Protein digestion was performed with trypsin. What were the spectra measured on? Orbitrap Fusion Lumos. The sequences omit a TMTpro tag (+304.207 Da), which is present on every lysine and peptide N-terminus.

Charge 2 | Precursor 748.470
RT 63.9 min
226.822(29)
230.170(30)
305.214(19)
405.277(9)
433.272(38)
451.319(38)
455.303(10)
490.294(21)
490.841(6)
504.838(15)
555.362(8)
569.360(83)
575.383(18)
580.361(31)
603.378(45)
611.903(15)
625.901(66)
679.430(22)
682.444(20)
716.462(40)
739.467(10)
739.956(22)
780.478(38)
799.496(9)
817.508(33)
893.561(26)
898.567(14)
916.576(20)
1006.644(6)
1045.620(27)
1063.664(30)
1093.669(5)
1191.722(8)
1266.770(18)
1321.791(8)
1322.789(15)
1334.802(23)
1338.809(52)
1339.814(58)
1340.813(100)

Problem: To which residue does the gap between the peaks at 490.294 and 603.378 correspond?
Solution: Gap: 113.084 | Match: leucine or isoleucine (L/I) | Residue mass: 113.084

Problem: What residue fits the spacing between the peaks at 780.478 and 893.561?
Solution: The interval measures 113.083 and matches leucine or isoleucine (L/I), residue mass 113.084.

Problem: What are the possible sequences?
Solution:
* QGLLTVEK (0.99)

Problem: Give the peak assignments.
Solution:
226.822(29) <?>
230.170(30) <?>
305.214(19) <tag ion>
405.277(9) <a1>
433.272(38) <b1>
451.319(38) <y1>
455.303(10) <?>
490.294(21) <b2>
490.841(6) <?>
504.838(15) <?>
555.362(8) <?>
569.360(83) <?>
575.383(18) <a3>
580.361(31) <y2>
603.378(45) <b3>
611.903(15) <?>
625.901(66) <?>
679.430(22) <y3>
682.444(20) <?>
716.462(40) <b4>
739.467(10) <precursor-H2O^2+>
739.956(22) <precursor-NH3^2+>
780.478(38) <y4>
799.496(9) <b5-H2O>
817.508(33) <b5>
893.561(26) <y5>
898.567(14) <b6-H2O>
916.576(20) <b6>
1006.644(6) <y6>
1045.620(27) <b7>
1063.664(30) <y7>
1093.669(5) <?>
1191.722(8) <?>
1266.770(18) <?>
1321.791(8) <?>
1322.789(15) <?>
1334.802(23) <?>
1338.809(52) <?>
1339.814(58) <?>
1340.813(100) <?>

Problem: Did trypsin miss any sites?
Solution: None were missed.

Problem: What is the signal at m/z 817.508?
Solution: The ion observed at m/z 817.508 is b5. It represents the first 5 residues (QGLLT), charge 1+.

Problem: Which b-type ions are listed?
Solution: b1, b2, b3, b4, b5, b6 and b7.

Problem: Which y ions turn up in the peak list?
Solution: y1, y2, y3, y4, y5, y6 and y7.